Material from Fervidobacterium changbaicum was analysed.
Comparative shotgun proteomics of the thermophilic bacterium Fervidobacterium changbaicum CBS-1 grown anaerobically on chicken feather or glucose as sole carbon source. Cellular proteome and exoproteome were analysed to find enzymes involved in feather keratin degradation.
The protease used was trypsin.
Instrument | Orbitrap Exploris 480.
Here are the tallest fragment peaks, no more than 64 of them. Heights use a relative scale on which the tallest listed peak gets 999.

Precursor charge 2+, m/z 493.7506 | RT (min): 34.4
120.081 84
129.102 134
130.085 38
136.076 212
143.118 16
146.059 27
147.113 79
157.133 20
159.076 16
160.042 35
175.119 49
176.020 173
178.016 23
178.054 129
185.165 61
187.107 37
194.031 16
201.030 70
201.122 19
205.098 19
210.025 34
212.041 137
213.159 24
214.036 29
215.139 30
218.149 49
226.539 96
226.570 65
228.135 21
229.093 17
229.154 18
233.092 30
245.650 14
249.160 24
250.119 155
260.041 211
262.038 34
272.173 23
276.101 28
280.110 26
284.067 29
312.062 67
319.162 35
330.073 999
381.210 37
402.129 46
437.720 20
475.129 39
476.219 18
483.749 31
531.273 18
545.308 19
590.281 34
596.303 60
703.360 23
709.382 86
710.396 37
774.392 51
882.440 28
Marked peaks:
m/z 147.113: y1
m/z 218.149: y2
m/z 381.210: y3
m/z 596.303: y5
m/z 709.382: y6
m/z 129.102: y1-H2O
m/z 130.085: y1-NH3
m/z 201.122: y2-NH3
m/z 250.119: a2
m/z 136.076: imm Y
Proposed peptide: NYLNTYAK (98%)
PTMs: none | Formula: C45H67N11O14 | Mass error: -0.3 ppm | Cleavages seen: 5 of 7 | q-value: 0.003 | Protein's organism: Fervidobacterium changbaicum | Observed mass: 985.487 Da | Order not fixed by the main ion series: N1-Y2, N4-T5